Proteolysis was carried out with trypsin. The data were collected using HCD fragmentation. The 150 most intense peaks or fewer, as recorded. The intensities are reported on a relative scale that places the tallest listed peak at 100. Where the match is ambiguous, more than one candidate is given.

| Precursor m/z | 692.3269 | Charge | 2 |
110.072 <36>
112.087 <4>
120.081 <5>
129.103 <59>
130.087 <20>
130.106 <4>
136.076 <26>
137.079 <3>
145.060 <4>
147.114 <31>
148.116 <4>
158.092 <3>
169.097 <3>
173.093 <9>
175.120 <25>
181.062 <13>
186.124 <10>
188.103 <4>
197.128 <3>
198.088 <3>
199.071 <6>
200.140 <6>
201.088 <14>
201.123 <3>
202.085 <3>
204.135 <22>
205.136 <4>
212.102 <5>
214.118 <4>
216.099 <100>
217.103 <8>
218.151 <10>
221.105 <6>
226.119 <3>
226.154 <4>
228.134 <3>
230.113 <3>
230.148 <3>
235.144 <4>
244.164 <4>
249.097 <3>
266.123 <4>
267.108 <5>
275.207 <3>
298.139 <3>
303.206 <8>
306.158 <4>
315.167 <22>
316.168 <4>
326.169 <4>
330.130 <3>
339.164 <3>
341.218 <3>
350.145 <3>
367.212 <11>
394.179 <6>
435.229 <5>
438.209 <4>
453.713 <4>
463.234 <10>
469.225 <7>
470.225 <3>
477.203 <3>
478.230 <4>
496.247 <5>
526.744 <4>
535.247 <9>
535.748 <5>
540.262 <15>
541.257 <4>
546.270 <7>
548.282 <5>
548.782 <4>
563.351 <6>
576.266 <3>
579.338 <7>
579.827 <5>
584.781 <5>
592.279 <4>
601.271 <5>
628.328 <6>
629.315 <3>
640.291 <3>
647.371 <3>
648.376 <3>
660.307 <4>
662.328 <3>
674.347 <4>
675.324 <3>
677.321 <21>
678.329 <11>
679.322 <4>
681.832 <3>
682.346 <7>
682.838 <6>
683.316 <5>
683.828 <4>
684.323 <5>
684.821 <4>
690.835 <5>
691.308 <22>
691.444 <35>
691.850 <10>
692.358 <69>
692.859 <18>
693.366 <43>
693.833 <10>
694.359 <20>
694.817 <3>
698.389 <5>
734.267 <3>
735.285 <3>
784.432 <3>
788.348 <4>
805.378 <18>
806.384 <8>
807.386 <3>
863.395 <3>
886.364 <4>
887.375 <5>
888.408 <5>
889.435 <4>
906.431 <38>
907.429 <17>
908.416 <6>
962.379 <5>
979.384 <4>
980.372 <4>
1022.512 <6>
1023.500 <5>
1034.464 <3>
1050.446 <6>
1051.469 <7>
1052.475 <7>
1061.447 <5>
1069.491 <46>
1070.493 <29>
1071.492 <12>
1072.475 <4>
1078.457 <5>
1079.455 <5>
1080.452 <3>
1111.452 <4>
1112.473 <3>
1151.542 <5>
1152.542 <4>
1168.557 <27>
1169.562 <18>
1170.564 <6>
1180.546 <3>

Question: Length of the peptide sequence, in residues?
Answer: The peptide is 11 residues long.

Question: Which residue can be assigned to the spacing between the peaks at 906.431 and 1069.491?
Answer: Between the peaks lies a gap of 163.060, matching tyrosine (Y), for which the residue mass is 163.063.

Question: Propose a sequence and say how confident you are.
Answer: SQVYTQHAYMR
Assignment confidence: 99%

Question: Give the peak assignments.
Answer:
110.07 → immonium H
112.09 → immonium R-NH3
136.08 → immonium Y
137.08 → immonium Y M+1
158.09 → y1-NH3
175.12 → y1
188.10 → a2
198.09 → b2-H2O
199.07 → b2-NH3
200.14 → internal QV-CO
212.10 → internal TQ-H2O
216.10 → b2
217.10 → b2 M+1
228.13 → internal QV
230.11 → internal TQ
298.14 → b3-NH3
306.16 → y2
315.17 → b3
316.17 → b3 M+1
339.16 → y5²⁺
438.21 → internal TQHA
453.71 → y7²⁺
469.23 → y3
470.23 → y3 M+1
478.23 → b4
526.74 → y8-NH3²⁺
535.25 → y8²⁺
535.75 → y8²⁺ M+1
540.26 → y4
576.27 → y9-NH3²⁺
584.78 → y9²⁺
640.29 → y10-NH3²⁺
677.32 → y5
678.33 → y5 M+1
683.32 → prec-H2O²⁺
788.35 → y6-NH3
805.38 → y6
806.38 → y6 M+1
807.39 → y6 M+2
888.41 → y7-H2O
906.43 → y7
907.43 → y7 M+1
1051.47 → y8-H2O
1052.48 → y8-NH3
1069.49 → y8
1070.49 → y8 M+1
1071.49 → y8 M+2
1151.54 → y9-NH3
1152.54 → y9-NH3 M+1
1168.56 → y9
1169.56 → y9 M+1
1170.56 → y9 M+2

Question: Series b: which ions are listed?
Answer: b2, b3 and b4.